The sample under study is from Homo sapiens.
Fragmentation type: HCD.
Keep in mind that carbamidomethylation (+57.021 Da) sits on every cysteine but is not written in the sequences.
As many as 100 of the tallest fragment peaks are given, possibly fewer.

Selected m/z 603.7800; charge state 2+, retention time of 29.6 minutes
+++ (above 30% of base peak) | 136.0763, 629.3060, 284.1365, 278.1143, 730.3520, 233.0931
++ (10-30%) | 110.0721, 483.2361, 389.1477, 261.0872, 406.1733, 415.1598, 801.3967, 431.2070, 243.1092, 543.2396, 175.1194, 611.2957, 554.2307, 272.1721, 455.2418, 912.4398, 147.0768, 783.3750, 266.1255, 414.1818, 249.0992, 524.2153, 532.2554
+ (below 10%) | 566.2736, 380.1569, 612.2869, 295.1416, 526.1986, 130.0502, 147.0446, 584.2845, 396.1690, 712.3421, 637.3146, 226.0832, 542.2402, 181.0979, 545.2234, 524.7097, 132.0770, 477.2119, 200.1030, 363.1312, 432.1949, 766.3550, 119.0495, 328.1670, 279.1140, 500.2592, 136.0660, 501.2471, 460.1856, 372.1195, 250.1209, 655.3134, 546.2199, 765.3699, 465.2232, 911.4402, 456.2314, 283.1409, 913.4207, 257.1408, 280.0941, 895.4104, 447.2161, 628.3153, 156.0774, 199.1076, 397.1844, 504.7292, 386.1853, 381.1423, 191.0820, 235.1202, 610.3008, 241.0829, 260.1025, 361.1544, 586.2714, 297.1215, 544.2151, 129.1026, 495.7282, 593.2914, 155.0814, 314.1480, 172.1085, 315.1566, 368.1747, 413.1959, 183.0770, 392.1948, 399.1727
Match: YNQATPTFHQ - 99%
Mods: none | Elemental formula: C54H75N15O17 | Monoisotopic mass: 1205.5465 Da | Mass error: -0.9 ppm | Intensity explained: 63% | Source protein: Ena/VASP-like protein (EVL, Q9UI08) | Protein positions: 71-80 | Order not shown by the fragments: Y1-N2
Peak identities:
y1	147.0768
y2	284.1365
y3	431.2070
y4	532.2554
y5	629.3060
y5^2+	315.1566
y6	730.3520
y7	801.3967
y8^2+	465.2232
b2	278.1143
b3	406.1733
b4	477.2119
y1-17	130.0502
y2-18	266.1255
y3-18	413.1959
y3-17	414.1818
y5-18	611.2957
y5-17	612.2869
y6-18	712.3421
y7-18	783.3750
y7-18^2+	392.1948
y8-18	911.4402
b2-18	260.1025
b2-17	261.0872
b3-17	389.1477
b4-17	460.1856
a2	250.1209
internal QA-28	172.1085
internal TP-18	181.0979
internal TP	199.1076
internal QA	200.1030
internal NQ	243.1092
internal NQA	314.1480
internal TFH-18	368.1747
internal TFH	386.1853
internal PTFH	483.2361
immonium H	110.0721
immonium Y	136.0763